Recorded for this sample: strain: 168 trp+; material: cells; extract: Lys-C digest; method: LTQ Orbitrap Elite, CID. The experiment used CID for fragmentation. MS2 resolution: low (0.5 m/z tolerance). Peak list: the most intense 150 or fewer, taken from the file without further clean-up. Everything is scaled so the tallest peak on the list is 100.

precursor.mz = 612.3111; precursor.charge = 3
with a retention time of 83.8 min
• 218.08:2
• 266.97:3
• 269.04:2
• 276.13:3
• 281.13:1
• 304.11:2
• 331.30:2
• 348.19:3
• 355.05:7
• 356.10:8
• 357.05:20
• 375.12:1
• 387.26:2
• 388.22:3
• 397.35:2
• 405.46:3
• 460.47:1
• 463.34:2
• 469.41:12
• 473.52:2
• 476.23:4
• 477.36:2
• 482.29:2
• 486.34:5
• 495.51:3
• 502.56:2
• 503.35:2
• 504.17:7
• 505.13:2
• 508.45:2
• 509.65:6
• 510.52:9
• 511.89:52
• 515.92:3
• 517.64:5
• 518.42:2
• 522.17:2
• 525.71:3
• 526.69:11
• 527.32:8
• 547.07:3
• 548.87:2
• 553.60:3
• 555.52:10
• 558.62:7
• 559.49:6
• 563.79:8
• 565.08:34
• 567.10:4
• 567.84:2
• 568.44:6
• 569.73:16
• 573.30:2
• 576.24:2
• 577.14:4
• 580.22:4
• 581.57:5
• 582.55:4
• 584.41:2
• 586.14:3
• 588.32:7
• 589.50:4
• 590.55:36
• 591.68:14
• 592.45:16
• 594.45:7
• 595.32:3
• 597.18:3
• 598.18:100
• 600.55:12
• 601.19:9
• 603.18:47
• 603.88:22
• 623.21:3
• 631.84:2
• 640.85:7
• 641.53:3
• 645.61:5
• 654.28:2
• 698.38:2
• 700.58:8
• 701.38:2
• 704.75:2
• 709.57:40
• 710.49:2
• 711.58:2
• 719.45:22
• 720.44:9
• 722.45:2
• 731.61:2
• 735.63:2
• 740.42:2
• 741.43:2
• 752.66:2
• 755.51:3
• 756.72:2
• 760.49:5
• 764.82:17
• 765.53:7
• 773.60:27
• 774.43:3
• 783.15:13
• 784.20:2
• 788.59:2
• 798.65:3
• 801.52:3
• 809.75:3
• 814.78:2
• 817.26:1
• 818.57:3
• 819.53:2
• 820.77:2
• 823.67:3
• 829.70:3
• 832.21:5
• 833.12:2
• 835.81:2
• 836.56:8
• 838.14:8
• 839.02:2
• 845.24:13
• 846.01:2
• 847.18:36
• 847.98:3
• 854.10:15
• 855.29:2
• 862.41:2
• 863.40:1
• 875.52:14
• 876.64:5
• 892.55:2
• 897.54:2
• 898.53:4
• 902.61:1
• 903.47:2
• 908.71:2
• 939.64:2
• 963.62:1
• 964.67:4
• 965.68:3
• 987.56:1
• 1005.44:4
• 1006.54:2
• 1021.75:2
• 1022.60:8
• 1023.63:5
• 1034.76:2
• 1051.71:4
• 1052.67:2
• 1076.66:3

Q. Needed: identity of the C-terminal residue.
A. That is lysine (K).

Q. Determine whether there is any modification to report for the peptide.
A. Yes, this peptide carries carbamylation on the N-terminus.

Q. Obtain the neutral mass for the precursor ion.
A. 1833.911 Da, which is the difference m/z − 1.00728 multiplied by 3.

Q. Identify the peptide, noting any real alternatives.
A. (+43.01)-VFQHVEDRVREYSK (85%)

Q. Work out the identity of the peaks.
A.
y7 2+	469.41
y11 2+	709.57
y12 2+	773.60
y13 2+	847.18
y13 3+	565.08
b4	555.52
b7	898.53
b13 2+	845.24
y4 or y8 2+	526.69

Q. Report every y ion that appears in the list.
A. y7, y11, y12 and y13.

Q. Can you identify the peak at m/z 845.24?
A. The signal at m/z 845.24 is annotated b13 2+: the first 13 residues (VFQHVEDRVREYS), charge 2+.

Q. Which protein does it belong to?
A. NADH dehydrogenase-like protein YjlD (yjlD, P80861), residues 135 to 148.

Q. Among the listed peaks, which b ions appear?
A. b4, b7 and b13.